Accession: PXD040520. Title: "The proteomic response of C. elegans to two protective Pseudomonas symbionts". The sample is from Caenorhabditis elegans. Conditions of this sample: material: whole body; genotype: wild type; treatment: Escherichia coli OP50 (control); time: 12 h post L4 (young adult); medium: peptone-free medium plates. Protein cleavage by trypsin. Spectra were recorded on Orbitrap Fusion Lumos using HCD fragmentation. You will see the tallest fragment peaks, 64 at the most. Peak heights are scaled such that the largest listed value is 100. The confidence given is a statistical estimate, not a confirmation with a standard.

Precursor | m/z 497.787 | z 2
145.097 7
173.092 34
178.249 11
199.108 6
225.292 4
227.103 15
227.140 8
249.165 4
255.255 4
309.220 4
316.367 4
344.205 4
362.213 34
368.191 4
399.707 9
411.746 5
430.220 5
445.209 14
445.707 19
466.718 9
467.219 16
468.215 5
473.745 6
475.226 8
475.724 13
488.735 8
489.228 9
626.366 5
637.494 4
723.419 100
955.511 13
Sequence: TAVPEPKPR - 99%
Modified residues: none; Calculated mass: 993.5607 Da; Intensity explained: 54%; Bond coverage: 4 of 8; Source protein: Fatty acid synthase (fasn-1, P91871); Residues: 740-748; Organism: Caenorhabditis elegans; Precursor neutral mass: 993.559 Da
Fragment assignments: 145.097 is a2 | 173.092 is b2 | 199.108 is internal PE-28 | 227.103 is internal PE | 249.165 is y4^2 | 362.213 is y6^2 | 411.746 is y7^2 | 626.366 is y5 | 723.419 is y6